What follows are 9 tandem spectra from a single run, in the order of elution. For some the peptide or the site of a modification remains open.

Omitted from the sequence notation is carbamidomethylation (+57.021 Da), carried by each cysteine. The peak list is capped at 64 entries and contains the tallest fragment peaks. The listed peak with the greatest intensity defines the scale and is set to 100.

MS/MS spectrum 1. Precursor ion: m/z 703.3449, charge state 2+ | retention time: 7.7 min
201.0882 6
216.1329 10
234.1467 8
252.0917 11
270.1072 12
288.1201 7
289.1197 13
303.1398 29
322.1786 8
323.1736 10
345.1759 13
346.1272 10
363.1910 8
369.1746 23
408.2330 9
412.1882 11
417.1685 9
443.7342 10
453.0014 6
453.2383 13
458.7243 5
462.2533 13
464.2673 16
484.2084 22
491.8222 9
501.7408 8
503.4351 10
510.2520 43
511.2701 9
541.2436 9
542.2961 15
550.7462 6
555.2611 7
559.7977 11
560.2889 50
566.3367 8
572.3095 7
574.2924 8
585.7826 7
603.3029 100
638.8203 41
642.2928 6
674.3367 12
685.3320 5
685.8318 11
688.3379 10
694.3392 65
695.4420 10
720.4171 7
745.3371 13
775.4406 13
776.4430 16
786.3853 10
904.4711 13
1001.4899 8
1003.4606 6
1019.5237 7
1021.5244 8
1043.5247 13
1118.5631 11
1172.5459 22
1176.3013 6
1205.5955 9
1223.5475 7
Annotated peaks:
m/z 603.3029: y11++
m/z 694.3392: parent-H2O++
m/z 510.2520: y9++
m/z 638.8203: y12++
m/z 369.1746: b4-H2O
m/z 484.2084: b5-H2O
m/z 1172.5459: b11
m/z 345.1759: y3-H2O
m/z 775.4406: y7
m/z 462.2533: y4
m/z 904.4711: y8
m/z 270.1072: b3-H2O
m/z 559.7977: y10++
m/z 1118.5631: y10
m/z 216.1329: y2-H2O
m/z 443.7342: y8-H2O++
m/z 1205.5955: y11
m/z 1001.4899: y9-H2O
m/z 234.1467: y2
m/z 363.1910: y3
m/z 501.7408: y9-NH3++
m/z 288.1201: b3
m/z 572.3095: y5-H2O
m/z 201.0882: b2
Top hit: EASVDEGKQVESK (prob. 99%)

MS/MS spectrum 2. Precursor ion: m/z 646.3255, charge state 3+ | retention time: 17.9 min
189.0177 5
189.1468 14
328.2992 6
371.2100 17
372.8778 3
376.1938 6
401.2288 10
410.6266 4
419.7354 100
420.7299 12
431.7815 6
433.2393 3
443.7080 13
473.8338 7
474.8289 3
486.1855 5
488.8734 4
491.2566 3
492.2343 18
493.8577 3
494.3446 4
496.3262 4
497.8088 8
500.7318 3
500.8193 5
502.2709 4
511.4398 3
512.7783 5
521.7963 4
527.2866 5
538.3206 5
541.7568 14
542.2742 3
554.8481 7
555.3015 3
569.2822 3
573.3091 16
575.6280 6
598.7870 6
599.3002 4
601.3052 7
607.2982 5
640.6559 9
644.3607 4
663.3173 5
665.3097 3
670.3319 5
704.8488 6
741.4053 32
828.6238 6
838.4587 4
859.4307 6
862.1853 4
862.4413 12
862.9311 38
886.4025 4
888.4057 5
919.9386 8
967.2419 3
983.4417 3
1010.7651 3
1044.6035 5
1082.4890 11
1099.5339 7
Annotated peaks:
m/z 419.7354: y9++
m/z 741.4053: y8
m/z 371.2100: y8++
m/z 573.3091: y6
m/z 541.7568: b10-NH3++
m/z 862.4413: y17++
m/z 1082.4890: b10-NH3
m/z 640.6559: parent-NH3+++
m/z 1099.5339: b10
m/z 598.7870: b11++
m/z 376.1938: b7-NH3++
m/z 670.3319: int(PFRPGD)
m/z 486.1855: int(PGDSE)
m/z 502.2709: y5
m/z 644.3607: y7
m/z 838.4587: y9
Top hit: VNPFRPGDSEPPAAAGAQR (prob. 90%)

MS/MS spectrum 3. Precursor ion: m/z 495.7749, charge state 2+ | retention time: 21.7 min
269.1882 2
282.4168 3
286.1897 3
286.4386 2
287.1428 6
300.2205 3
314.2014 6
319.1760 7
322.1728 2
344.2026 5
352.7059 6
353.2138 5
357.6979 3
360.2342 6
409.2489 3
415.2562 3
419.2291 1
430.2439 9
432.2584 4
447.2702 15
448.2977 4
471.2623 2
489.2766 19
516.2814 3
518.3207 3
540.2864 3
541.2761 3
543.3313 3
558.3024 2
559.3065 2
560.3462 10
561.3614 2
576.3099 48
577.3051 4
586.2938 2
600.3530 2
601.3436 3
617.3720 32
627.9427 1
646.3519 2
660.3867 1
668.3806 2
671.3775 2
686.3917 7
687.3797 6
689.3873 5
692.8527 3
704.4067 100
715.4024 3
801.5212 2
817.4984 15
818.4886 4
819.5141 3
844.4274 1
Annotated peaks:
m/z 704.4067: y6
m/z 617.3720: y5
m/z 817.4984: y7
m/z 686.3917: y6-H2O
m/z 352.7059: y6++
m/z 287.1428: b2
m/z 687.3797: y6-NH3
m/z 409.2489: y7++
m/z 600.3530: y5-NH3
m/z 844.4274: b7
Top hit: [+42.0106]-MLSERKGK (prob. 90%)

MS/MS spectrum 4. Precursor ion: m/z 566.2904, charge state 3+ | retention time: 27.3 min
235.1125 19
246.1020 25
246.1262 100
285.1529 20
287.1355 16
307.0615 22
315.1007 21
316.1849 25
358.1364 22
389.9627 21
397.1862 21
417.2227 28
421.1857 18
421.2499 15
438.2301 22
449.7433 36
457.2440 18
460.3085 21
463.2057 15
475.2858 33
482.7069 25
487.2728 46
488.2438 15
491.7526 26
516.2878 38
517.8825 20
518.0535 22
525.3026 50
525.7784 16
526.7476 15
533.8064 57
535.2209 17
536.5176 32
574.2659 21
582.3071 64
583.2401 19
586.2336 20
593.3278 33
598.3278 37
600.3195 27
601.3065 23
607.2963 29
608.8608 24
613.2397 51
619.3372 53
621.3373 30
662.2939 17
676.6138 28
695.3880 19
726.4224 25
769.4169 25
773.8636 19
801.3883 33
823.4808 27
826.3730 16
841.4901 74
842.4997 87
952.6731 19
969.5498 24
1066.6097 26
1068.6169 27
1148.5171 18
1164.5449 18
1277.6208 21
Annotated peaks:
m/z 246.1262: a2
m/z 841.4901: y7
m/z 582.3071: y10-NH3++
m/z 533.8064: y9++
m/z 619.3372: y11++
m/z 613.2397: b6-H2O
m/z 607.2963: int(PQPHF)
m/z 823.4808: y7-H2O
m/z 1066.6097: y9
m/z 726.4224: y6-H2O
m/z 969.5498: y8
m/z 358.1364: int(ADGN)
m/z 460.3085: y4
m/z 695.3880: int(PHFSII)
m/z 421.2499: y7++
Top hit: CLADGNPQPHFSIIK (prob. 90%)

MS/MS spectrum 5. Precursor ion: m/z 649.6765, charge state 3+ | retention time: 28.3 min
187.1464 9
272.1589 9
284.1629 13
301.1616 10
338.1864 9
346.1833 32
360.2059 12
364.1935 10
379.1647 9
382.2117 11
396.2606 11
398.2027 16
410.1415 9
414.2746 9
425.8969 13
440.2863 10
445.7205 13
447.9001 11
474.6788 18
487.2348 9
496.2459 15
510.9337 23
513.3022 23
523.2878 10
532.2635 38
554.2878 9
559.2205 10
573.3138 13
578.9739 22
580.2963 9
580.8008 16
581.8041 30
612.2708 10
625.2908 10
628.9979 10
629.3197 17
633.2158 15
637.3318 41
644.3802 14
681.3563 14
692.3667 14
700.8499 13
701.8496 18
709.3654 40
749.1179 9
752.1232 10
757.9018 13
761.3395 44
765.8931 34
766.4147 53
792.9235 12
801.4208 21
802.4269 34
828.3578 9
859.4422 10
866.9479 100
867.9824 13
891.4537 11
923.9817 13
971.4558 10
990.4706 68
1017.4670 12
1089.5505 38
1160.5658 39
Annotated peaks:
m/z 866.9479: y16++
m/z 990.4706: y8
m/z 761.3395: y6
m/z 637.3318: y11++
m/z 709.3654: y13++
m/z 1160.5658: y10
m/z 1089.5505: y9
m/z 532.2635: y4
m/z 765.8931: y14++
m/z 346.1833: b3
m/z 801.4208: y15++
m/z 580.8008: y10++
m/z 700.8499: y13-NH3++
m/z 792.9235: y15-NH3++
m/z 272.1589: int(SLA)
m/z 338.1864: y2
m/z 487.2348: y8-NH3++
m/z 187.1464: a2
Top hit: TLMALGSLAVTKNDGHYR (prob. 99%)

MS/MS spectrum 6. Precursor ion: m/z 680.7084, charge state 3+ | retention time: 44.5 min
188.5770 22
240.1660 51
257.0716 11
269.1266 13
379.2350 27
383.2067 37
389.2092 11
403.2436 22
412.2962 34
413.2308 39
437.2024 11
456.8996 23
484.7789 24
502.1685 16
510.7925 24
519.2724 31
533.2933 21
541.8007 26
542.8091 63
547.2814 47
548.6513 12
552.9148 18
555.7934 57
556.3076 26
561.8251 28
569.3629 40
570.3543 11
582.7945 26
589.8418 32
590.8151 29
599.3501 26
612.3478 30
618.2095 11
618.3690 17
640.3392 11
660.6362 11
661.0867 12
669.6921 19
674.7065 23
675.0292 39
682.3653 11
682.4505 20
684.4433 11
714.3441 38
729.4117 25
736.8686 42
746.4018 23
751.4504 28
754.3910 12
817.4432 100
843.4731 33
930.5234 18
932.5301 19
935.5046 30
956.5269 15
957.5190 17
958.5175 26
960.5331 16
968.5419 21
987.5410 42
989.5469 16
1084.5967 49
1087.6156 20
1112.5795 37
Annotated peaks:
m/z 817.4432: y7
m/z 542.8091: y10++
m/z 555.7934: b9++
m/z 1084.5967: y10
m/z 547.2814: b9-NH3++
m/z 987.5410: y9
m/z 569.3629: b4
m/z 413.2308: b6-NH3++
m/z 675.0292: parent-NH3+++
m/z 612.3478: b10++
m/z 590.8151: y11-H2O++
m/z 599.3501: y5-H2O
m/z 674.7065: parent-H2O+++
m/z 746.4018: y6
m/z 682.4505: b5
m/z 930.5234: y8
m/z 956.5269: b7
m/z 269.1266: int(NPG)
m/z 754.3910: b13-NH3++
Top hit: RWLLLCNPGLAETIVER (prob. 90%)

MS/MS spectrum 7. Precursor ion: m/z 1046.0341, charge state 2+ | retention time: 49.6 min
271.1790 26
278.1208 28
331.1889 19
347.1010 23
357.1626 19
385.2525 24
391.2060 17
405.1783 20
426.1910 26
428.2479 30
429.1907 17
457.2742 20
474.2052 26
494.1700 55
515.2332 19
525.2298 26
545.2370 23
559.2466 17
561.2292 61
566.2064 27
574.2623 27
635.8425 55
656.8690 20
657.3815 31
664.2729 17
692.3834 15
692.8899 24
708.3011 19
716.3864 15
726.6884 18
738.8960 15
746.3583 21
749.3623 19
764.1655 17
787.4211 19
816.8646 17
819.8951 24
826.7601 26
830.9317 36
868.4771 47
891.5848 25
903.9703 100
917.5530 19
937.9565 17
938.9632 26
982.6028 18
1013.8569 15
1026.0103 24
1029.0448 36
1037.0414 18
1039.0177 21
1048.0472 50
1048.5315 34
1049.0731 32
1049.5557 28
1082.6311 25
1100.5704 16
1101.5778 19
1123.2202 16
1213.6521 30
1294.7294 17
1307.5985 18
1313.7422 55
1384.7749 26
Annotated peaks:
m/z 561.2292: y5
m/z 1213.6521: b12
m/z 938.9632: b18++
m/z 692.8899: b14++ isotope
m/z 545.2370: b5
m/z 656.8690: b13++
m/z 1101.5778: b11 isotope
m/z 708.3011: y6
m/z 1100.5704: b11
m/z 692.3834: b14++
Top hit: ACIAEKLGGSLIVAFEGCPV (prob. 90%)

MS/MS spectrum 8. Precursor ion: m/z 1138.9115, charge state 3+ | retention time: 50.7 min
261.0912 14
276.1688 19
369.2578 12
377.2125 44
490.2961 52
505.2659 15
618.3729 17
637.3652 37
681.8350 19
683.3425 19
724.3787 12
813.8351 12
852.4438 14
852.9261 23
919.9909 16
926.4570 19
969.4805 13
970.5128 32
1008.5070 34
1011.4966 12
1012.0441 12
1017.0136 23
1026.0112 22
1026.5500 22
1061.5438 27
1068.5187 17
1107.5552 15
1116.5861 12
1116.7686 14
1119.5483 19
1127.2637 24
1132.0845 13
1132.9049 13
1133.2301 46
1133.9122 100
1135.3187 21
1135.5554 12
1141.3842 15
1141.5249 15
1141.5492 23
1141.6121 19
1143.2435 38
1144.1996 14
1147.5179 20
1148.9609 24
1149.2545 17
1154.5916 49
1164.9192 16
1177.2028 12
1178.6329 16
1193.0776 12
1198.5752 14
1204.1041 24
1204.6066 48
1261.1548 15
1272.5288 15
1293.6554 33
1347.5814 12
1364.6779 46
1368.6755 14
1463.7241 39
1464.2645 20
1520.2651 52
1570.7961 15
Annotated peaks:
m/z 490.2961: y4
m/z 1520.2651: y28-NH3++
m/z 1154.5916: b23++
m/z 1204.6066: b24++ isotope
m/z 1133.2301: parent-NH3+++
m/z 1364.6779: y12
m/z 377.2125: y3
m/z 637.3652: y5
m/z 1008.5070: y8
m/z 1293.6554: y11
m/z 1061.5438: b21++
m/z 1204.1041: b24++
m/z 1017.0136: b20-H2O++
m/z 1026.0112: b20++
m/z 276.1688: y2
m/z 681.8350: b14++
m/z 1178.6329: y10
m/z 1570.7961: b16-H2O
m/z 1261.1548: b25++
m/z 852.4438: b17++
m/z 1132.9049: parent-H2O+++
m/z 969.4805: b19++
Top hit: LGSTRVPSSYGAGELLDFSLADAVNQEFLTTR (prob. 90%)

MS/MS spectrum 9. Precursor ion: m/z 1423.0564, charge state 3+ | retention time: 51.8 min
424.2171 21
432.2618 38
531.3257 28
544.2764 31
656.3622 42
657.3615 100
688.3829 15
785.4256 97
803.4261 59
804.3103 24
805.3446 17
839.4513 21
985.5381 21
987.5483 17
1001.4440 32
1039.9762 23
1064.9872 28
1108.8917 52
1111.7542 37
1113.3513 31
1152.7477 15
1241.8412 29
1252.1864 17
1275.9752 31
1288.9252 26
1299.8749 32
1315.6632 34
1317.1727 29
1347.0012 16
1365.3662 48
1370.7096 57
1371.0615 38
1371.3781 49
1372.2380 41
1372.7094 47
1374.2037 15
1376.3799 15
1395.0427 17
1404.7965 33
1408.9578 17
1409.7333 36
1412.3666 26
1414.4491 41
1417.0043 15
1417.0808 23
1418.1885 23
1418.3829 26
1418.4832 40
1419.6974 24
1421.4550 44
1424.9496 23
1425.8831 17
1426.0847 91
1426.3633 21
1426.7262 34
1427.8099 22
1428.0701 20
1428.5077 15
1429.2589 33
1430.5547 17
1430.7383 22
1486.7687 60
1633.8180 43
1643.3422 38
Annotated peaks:
m/z 785.4256: b8-H2O
m/z 1486.7687: b28++
m/z 803.4261: b8
m/z 656.3622: b7
m/z 1372.2380: b26++
m/z 432.2618: y3
m/z 1315.6632: b25++
m/z 1429.2589: b27++
m/z 531.3257: y4
m/z 1417.0808: parent-H2O+++
m/z 424.2171: b5-H2O
m/z 985.5381: y9
Top hit: SAPSVTLFPPSTEELSTNKATVVCLINDFYPGSVNVVWK (prob. 60%)

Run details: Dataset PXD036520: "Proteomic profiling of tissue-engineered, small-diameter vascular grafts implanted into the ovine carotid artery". Species: Ovis aries. Proteomic profiling of biodegradable small-diameter tissue-engineered vascular grafts explanted from the sheep carotid artery after long-term implantation, to find molecular signatures of graft remodelling or failure. Grafts are compared with intact contralateral carotid arteries from the same animals. Digestion of the proteins employed trypsin. Measurements were performed with timsTOF Pro as the instrument.